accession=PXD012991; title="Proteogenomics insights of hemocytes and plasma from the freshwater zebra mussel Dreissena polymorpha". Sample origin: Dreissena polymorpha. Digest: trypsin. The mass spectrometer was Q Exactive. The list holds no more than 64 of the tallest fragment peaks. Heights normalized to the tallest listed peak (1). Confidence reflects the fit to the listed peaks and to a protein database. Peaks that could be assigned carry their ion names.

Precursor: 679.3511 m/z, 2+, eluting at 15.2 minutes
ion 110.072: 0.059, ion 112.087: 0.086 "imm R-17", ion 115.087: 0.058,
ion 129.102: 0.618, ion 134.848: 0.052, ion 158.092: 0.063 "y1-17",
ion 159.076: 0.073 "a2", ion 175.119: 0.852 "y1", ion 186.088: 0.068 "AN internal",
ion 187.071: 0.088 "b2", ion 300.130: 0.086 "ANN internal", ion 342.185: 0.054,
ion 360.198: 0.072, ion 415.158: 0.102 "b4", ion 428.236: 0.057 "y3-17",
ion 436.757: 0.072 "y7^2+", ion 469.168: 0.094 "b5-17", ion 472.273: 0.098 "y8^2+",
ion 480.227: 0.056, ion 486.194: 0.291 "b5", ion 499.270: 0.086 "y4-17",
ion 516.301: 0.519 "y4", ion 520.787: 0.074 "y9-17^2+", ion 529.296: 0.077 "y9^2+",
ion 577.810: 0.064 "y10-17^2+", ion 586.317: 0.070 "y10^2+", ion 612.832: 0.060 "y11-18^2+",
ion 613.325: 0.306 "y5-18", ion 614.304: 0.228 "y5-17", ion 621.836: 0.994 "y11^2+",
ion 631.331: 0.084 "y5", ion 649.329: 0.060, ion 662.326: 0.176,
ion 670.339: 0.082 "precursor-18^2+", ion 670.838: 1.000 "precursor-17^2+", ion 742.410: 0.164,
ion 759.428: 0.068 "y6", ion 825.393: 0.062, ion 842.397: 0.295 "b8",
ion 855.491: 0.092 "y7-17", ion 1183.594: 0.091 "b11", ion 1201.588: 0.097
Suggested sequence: DANNALKDANRR, secure, 99%
Modified residues: none
Formula: C53H92N22O20
Precursor error: +1.3 ppm
Matched intensity: 80%
Cleavages seen: 9 of 11
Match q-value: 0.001
Order not shown by the fragments: A9-R11